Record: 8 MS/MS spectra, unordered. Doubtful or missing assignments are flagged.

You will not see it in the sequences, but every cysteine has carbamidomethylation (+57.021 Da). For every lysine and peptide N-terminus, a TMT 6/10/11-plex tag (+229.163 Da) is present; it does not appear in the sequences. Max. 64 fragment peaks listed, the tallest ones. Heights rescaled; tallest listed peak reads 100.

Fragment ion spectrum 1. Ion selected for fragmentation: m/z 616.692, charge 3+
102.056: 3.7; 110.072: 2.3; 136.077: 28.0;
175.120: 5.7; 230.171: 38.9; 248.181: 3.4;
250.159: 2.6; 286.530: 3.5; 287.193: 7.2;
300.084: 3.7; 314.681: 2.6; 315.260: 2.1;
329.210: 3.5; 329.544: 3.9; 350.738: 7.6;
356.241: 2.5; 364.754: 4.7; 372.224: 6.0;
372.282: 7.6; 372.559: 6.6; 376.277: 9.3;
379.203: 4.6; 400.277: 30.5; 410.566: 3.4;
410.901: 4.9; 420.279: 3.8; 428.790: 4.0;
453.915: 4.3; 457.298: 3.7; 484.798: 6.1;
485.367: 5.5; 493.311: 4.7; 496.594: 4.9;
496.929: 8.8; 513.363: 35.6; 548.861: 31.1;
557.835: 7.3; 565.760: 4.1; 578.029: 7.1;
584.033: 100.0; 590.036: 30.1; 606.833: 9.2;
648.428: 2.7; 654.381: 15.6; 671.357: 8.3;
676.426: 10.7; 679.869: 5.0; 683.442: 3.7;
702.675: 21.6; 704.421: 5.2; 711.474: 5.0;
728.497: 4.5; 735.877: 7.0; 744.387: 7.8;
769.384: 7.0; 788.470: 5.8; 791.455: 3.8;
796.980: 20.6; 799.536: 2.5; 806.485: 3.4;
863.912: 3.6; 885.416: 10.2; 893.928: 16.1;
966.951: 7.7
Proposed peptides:
1. LNQS[Phospho]PSLAPVKR, 0.98
Elemental formula: C73[13C]8H141N20[15N]2O24P
Fragment annotation: y1 175.120 | cleaved tag 230.171 | a1 315.260 | y4-NH3 2+ 356.241 | y4 2+ 364.754 | y5 2+ 400.277 | b2 457.298 | y8 2+ 548.861 | prec-H3PO4 3+ 584.033 | b4-H3PO4 654.381 | y11-H3PO4 2+ 704.421 | y4-NH3 711.474 | y4 728.497 | y11-H2O 2+ 744.387 | y5 799.536

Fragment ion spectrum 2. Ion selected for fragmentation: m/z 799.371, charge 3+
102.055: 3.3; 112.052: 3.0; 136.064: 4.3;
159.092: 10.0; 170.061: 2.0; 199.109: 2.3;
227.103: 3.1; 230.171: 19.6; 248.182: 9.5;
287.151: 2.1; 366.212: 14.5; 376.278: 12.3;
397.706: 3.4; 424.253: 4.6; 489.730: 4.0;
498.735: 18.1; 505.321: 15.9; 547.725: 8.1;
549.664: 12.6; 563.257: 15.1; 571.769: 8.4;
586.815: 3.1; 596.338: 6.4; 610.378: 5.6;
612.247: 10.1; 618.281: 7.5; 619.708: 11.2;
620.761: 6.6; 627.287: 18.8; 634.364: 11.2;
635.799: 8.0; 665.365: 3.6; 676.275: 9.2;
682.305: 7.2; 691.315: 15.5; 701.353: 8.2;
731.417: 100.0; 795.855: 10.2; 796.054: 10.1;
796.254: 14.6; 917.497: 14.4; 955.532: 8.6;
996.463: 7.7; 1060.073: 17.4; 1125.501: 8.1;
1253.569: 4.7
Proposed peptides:
1. GHTAS[Phospho]ESDEQQWPEEK, 0.90
2. GHTASES[Phospho]DEQQWPEEK, 0.05
Elemental formula: C93[13C]8H153N24[15N]2O39P
Fragment annotation under the best match: immonium E 102.055 | immonium W 159.092 | internal-PE-CO 199.109 | internal-PE 227.103 | cleaved tag 230.171 | y4 2+ 366.212 | y1 376.278 | b6-H3PO4 2+ 397.706 | b2 424.253 | b8-H3PO4 2+ 498.735 | y2 505.321 | b8 2+ 547.725 | b9-H3PO4 2+ 563.257 | b4 596.338 | b9 2+ 612.247 | b10-H3PO4 2+ 627.287 | y3 634.364 | b5-H3PO4 665.365 | b10 2+ 676.275 | b11-H3PO4 2+ 691.315 | y4 731.417 | y5 917.497 | b8-H3PO4 996.463 | b9-H3PO4 1125.501 | b10-H3PO4 1253.569

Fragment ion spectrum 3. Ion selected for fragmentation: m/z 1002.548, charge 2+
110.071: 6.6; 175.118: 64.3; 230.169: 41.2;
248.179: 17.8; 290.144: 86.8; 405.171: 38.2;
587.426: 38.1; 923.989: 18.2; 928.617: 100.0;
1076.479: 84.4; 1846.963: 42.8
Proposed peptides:
1. KILDSVGIEADDDR, 0.90
Elemental formula: C80[13C]8H148N20[15N]2O30
Fragment annotation: y1 175.118 | cleaved tag 230.169 | y2 290.144 | y3 405.171 | b1 587.426 | b4 928.617 | y10 1076.479

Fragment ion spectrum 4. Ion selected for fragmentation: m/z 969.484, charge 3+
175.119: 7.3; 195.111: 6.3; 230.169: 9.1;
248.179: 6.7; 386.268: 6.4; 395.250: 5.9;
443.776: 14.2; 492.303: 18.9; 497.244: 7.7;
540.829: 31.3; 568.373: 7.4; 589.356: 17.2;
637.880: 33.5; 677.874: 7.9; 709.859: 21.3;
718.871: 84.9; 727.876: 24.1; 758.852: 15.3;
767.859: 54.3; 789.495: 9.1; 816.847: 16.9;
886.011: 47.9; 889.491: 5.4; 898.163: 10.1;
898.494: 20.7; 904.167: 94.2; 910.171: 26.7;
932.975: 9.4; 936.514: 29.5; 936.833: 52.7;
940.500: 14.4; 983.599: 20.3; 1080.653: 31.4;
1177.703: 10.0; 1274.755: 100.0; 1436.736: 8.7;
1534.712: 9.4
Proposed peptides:
1. RLS[Phospho]SSES[Phospho]PQRDPPPPPPPPPLLR, 0.30
2. RLSSS[Phospho]ES[Phospho]PQRDPPPPPPPPPLLR, 0.25
3. RLSS[Phospho]SES[Phospho]PQRDPPPPPPPPPLLR, 0.20
Fragment annotation under the best match: y1 175.119 | internal-PP 195.111 | cleaved tag 230.169 | b1 386.268 | y7 2+ 395.250 | y8 2+ 443.776 | y9 2+ 492.303 | internal-PQRD 497.244 | y10 2+ 540.829 | b3-H3PO4 568.373 | y11 2+ 589.356 | y12 2+ 637.880 | b11-H3PO4 2+ 767.859 | y7 789.495 | b11 2+ 816.847 | prec-H3PO4 3+ 936.833 | y9 983.599 | y10 1080.653 | y11 1177.703 | y12 1274.755 | b11-H3PO4 1534.712

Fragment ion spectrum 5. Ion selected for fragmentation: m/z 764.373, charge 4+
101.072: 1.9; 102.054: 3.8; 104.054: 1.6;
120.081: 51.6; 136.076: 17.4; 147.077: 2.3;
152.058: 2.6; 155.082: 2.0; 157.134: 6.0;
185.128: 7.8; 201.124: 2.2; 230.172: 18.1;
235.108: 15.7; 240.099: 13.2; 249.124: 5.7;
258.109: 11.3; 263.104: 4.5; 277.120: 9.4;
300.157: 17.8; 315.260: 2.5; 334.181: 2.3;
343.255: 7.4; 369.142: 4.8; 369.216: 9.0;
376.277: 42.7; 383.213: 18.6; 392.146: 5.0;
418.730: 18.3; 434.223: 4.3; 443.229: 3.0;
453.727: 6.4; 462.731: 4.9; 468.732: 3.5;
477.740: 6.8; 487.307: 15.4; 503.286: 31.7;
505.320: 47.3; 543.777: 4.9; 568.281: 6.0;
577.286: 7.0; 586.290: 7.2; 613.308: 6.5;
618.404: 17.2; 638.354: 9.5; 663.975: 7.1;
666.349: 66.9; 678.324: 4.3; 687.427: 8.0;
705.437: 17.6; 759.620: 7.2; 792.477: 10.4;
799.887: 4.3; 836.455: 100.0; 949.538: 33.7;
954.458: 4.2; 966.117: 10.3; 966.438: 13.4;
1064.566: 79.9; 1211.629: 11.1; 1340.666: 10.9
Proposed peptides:
1. LCYVALDFEQEMAM[Oxidation]AASSSSLEK, 0.55
2. LCYVALDFEQEM[Oxidation]AMAASSSSLEK, 0.45
Fragment annotation under the best match: immonium Q 101.072 | immonium E 102.054 | immonium M 104.054 | immonium F 120.081 | immonium Y 136.076 | internal-AL-CO 157.134 | internal-AL 185.128 | internal-SL 201.124 | cleaved tag 230.172 | internal-DF-CO 235.108 | internal-EQ-H2O 240.099 | internal-FE-CO 249.124 | internal-EQ 258.109 | internal-DF 263.104 | internal-FE 277.120 | internal-ALD 300.157 | a1 315.260 | b1 343.255 | y1 376.277 | internal-DFE 392.146 | y2-H2O 487.307 | b2 503.286 | y2 505.320 | y3 618.404 | a3 638.354 | b3 666.349 | y4-H2O 687.427 | y4 705.437 | y5 792.477 | b5 836.455 | b6 949.538 | b7 1064.566 | b8 1211.629 | b9 1340.666

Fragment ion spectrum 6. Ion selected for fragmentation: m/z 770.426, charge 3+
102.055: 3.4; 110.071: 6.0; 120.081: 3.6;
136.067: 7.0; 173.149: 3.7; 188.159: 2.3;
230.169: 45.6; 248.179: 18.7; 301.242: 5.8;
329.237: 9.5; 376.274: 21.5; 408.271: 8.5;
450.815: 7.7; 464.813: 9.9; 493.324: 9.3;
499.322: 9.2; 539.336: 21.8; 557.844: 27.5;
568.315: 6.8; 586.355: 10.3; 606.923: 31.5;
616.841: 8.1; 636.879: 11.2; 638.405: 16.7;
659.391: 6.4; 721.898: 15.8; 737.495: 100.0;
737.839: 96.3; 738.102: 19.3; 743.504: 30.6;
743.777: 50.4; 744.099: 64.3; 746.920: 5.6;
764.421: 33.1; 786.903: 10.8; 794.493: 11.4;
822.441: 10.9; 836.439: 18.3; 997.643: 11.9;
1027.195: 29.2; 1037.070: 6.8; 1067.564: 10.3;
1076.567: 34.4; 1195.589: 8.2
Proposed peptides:
1. VEKIGEGTY[Phospho]GVVYK, 0.98
Elemental formula: C95[13C]12H173N19[15N]3O31P
Fragment annotation: immonium E 102.055 | cleaved tag 230.169 | a1 301.242 | b1 329.237 | y1 376.274 | b3 2+ 408.271 | b4 2+ 464.813 | b5 2+ 493.324 | y2 539.336 | b6 2+ 557.844 | b7 2+ 586.355 | b8 2+ 636.879 | y3 638.405 | prec-H2O 3+ 764.421 | b10 2+ 786.903 | y5 794.493 | b11 2+ 836.439 | y8 1195.589

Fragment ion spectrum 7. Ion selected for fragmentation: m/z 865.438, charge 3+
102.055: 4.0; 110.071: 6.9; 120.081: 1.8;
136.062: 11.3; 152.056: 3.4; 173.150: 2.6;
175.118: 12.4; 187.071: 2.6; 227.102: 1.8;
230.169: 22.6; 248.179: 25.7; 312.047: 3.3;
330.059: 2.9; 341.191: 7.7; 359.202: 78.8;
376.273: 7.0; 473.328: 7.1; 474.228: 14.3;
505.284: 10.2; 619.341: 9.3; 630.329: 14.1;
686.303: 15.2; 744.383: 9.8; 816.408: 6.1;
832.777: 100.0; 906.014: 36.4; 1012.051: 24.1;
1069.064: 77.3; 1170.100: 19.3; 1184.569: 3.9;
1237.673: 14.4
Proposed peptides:
1. SGKYDLDFKS[Phospho]PDDPSR, 0.90
Elemental formula: C103[13C]12H180N24[15N]3O38P
Fragment annotation: immonium F 120.081 | y1 175.118 | cleaved tag 230.169 | y3-H2O 341.191 | y3 359.202 | y4 474.228 | b5 2+ 505.284 | b7 2+ 619.341 | y9-H3PO4 2+ 630.329 | y6 686.303 | y11-H3PO4 2+ 744.383 | prec-H3PO4 3+ 832.777 | b10-H3PO4 2+ 906.014 | b12-H3PO4 2+ 1012.051 | b7 1237.673

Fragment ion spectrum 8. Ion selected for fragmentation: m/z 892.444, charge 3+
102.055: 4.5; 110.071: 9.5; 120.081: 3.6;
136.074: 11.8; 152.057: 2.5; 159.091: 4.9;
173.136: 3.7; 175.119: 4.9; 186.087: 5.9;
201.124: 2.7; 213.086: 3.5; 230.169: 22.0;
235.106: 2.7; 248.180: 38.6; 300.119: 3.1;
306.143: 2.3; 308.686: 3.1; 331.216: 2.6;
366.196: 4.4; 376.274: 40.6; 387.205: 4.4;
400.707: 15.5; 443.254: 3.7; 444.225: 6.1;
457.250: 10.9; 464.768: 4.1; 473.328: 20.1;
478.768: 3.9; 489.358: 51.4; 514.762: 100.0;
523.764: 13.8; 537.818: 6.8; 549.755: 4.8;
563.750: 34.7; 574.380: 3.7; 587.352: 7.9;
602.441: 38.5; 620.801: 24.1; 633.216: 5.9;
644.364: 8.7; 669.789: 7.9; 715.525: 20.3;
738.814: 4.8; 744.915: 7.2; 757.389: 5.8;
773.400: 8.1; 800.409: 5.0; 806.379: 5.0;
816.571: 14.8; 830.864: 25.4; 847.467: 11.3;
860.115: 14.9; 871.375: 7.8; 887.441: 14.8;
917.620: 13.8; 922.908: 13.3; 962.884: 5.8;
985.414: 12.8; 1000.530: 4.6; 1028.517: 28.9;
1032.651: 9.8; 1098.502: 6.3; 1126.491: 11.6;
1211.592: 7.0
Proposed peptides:
1. ERSES[Phospho]LDPDSSMDTTLILK, 0.95
Elemental formula: C104[13C]8H190N25[15N]2O43PS
Fragment annotation: immonium E 102.055 | internal-DP 213.086 | cleaved tag 230.169 | internal-PDS 300.119 | a1 331.216 | b4 2+ 366.196 | y1 376.274 | b5-H3PO4 2+ 400.707 | b6-H3PO4 2+ 457.250 | y2 489.358 | b7-H3PO4 2+ 514.762 | b7 2+ 563.750 | y3 602.441 | b9-H3PO4 2+ 620.801 | internal-PDSSMD 633.216 | b9 2+ 669.789 | y4 715.525 | b5-H3PO4 800.409 | y5 816.571 | b13-H3PO4 2+ 830.864 | y6 917.620 | b7-H3PO4 1028.517 | y7 1032.651 | a7 1098.502 | b7 1126.491

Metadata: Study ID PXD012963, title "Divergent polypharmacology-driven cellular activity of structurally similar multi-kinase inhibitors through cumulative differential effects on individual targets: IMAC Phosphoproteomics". Material from Homo sapiens was analysed. Cleaved with trypsin. Measured on Q Exactive.